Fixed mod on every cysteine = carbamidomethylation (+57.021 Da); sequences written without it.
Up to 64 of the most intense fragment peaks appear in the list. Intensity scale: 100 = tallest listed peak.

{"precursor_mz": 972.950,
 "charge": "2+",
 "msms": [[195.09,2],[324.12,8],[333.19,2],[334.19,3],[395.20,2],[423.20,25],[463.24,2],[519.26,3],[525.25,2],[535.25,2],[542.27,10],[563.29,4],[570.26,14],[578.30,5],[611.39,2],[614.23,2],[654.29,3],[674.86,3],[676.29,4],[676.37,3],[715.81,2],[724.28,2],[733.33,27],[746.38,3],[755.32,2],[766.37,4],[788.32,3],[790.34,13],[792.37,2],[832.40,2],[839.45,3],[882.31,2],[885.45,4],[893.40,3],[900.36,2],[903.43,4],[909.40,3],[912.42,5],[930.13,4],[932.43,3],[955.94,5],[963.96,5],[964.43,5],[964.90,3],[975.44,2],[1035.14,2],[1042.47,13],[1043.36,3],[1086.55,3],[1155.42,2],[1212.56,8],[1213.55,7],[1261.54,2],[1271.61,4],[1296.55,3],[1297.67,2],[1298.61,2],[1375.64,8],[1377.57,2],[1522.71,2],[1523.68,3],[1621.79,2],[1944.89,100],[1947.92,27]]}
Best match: GHEVFYGIMFDAGSTGTR [secure, 99%]
Elemental formula: C86H125N23O27S
Monoisotopic mass: 1943.8836 Da
Explained intensity: 63%
Cleavages seen: 10 of 17
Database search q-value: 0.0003
Species: Mus musculus
Stretches of unproven order: G1-H2, M9-D11, G13-T15, G16-R18
Peak labels:
* 1944.89 = precursor
* 733.33 = b(6)
* 423.20 = b(4)
* 570.26 = b(5)
* 1042.47 = y(10)
* 790.34 = b(7)
* 542.27 = a(5)
* 1212.56 = y(12)
* 1375.64 = y(13)
* 324.12 = b(3)
* 578.30 = y(6)
* 964.43 = precursor-17^2
* 963.96 = precursor-18^2
* 903.43 = b(8)
* 893.40 = y(9)-18
* 1296.55 = b(11)
* 1522.71 = y(14)
* 1621.79 = y(15)
* 195.09 = b(2)
* 395.20 = a(4)
* 333.19 = y(3)

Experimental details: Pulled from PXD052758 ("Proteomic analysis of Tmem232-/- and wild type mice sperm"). The sample under study is from Mus musculus. The sample: material: sperm from caudal epididymis; time: 8 weeks old; multiplexed genotypes: Tmem232 knockout and wild type. Digestion was done with trypsin. Note that the instrument was timsTOF Pro. Peaks come from MaxQuant's processed lists, in which most multiply charged fragments are given as 1+.